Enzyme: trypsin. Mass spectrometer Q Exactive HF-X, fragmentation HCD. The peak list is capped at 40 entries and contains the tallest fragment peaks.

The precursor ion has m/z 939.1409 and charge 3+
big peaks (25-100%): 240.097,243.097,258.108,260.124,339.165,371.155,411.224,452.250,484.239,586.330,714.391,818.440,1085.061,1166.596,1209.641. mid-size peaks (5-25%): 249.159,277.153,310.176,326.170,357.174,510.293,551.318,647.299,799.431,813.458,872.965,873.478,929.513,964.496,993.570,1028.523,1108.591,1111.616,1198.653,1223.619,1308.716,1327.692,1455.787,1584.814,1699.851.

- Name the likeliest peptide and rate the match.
  [Acetyl]-AEQLYLENIDEFVTDQNKIVTYK (prob. 99%)

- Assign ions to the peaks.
  240.097 [internal-EQ-18] | 243.097 [b2] | 249.159 [internal-LY-28] | 258.108 [internal-EQ] | 277.153 [internal-LY] | 310.176 [y2] | 339.165 [internal-LEN-18] | 357.174 [internal-LEN] | 371.155 [b3] | 411.224 [y3] | 484.239 [b4] | 510.293 [y4] | 647.299 [b5] | 993.570 [y8] | 1028.523 [y17^2] | 1085.061 [y18^2] | 1108.591 [y9] | 1166.596 [y19^2] | 1209.641 [y10] | 1308.716 [y11] | 1455.787 [y12] | 1584.814 [y13] | 1699.851 [y14]